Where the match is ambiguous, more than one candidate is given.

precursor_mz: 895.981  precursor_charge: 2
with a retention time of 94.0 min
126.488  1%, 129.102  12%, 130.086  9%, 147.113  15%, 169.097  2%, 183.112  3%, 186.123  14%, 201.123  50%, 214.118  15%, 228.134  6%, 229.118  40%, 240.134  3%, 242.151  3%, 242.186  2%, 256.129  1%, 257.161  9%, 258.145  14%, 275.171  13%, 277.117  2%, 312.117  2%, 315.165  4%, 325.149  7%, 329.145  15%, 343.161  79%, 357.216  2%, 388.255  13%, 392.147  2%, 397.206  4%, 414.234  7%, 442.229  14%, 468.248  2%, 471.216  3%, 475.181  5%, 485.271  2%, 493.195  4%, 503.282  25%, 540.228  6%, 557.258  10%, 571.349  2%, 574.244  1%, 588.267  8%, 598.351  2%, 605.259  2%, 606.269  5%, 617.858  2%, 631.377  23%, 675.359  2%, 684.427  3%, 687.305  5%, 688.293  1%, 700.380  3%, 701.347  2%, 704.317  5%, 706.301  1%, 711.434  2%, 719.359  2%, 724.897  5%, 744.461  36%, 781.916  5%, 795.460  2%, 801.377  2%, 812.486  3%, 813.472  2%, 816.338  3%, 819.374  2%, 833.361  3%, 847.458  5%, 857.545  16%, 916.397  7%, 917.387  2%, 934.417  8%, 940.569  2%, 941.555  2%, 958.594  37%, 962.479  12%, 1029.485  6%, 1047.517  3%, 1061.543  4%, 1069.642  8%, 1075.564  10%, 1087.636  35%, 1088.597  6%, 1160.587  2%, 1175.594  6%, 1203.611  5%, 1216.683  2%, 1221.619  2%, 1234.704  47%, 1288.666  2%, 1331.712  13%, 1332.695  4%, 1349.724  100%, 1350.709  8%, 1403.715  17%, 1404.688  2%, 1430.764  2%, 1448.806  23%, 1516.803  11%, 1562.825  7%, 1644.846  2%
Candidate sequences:
#1 DLNVDFETILKDIQK [0.99]
Chemical formula: C80H131N19O27; Calculated monoisotopic mass: 1789.9462 Da; Intensity explained: 86%; Bond coverage: 13 of 14; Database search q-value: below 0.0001; Observed mass: 1789.947 Da; Order taken from the database: D1-L2
Peak annotations: y1-H2O 129.102, y1-NH3 130.086, y1 147.113, internal NV-CO 186.123, a2 201.123, internal NV 214.118, internal LN 228.134, b2 229.118, internal IQ 242.151, internal LK 242.186, y2-H2O 257.161, y2-NH3 258.145, y2 275.171, internal FE 277.117, a3 315.165, b3-H2O 325.149, internal NVD 329.145, b3 343.161, internal LKD 357.216, y3 388.255, internal DFE 392.147, a4 414.234, b4 442.229, y4-H2O 485.271, internal DFET 493.195, y4 503.282, b5-NH3 540.228, b5 557.258, y10++ 617.858, y5 631.377, y11++ 675.359, b6-NH3 687.305, b6 704.317, y12++ 724.897, y6 744.461, y13++ 781.916, b7-NH3 816.338, b7 833.361, y7 857.545, b8-H2O 916.397, b8-NH3 917.387, b8 934.417, y8-H2O 940.569, y8-NH3 941.555, y8 958.594, b9-H2O 1029.485, y9-H2O 1069.642, y9 1087.636, b10 1160.587, y10-H2O 1216.683, y10 1234.704, b11 1288.666, y11-H2O 1331.712, y11-NH3 1332.695, y11 1349.724, b12 1403.715, y12 1448.806, b13 1516.803, y13 1562.825, b14 1644.846

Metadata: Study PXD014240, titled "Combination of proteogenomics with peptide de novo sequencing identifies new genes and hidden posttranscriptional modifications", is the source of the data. Species sampled: Sordaria macrospora. Sample details: strain: R19027 (wild type); genotype: wild type; genome: PRJNA391581; material: mycelium; time: 7 days; medium: BMM liquid medium; method: trypsin digestion, pH 8. Digested with trypsin.